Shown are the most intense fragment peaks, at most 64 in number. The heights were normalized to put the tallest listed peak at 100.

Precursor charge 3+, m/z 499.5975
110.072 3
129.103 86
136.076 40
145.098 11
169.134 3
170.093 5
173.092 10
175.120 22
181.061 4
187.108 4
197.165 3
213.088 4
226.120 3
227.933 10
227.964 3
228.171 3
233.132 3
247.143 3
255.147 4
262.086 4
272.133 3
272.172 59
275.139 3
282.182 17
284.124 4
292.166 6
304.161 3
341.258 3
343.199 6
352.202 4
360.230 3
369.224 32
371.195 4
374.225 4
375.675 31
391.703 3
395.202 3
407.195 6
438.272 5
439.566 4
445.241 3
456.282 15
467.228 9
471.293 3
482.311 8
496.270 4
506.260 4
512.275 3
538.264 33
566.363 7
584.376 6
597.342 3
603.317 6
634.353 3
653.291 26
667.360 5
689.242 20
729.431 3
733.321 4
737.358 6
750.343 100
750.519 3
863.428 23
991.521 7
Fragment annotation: 175.120 -> y1, 304.161 -> y2, 467.228 -> y3, 538.264 -> y4, 653.291 -> y5, 750.343 -> y6, 375.675 -> y6^2, 863.428 -> y7, 991.521 -> y8, 496.270 -> y8^2, 603.317 -> y10^2, 667.360 -> y11^2, 445.241 -> y11^3, 292.166 -> b2, 407.195 -> b3, 506.260 -> b4, 634.353 -> b5, 374.225 -> b6^2, 733.321 -> y6-NH3, 275.139 -> b2-NH3, 729.431 -> b6-H2O, 213.088 -> int. PD, 228.171 -> int. VK, 284.124 -> int. PDA, 341.258 -> int. VKL, 343.199 -> int. KDV, 456.282 -> int. DVKL, 471.293 -> int. KDVK, 136.076 -> imm(Y)
Leading candidate: YKDVKLPDAYER
Reliability: almost certain, 99%
PTMs: none; Elemental formula: C68H105N17O21; Calculated monoisotopic mass: 1495.7671 Da; Intensity explained: 52%; Bonds covered: 11 of 11; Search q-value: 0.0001; Neutral mass: 1495.771 Da; Stretches of unproven order: none

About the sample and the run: Species in the dataset: Mus musculus and Heterocephalus glaber. Experimental condition: extract: in-gel tryptic digest. Digestion enzyme: trypsin. Acquired on Orbitrap Exploris 480 with HCD.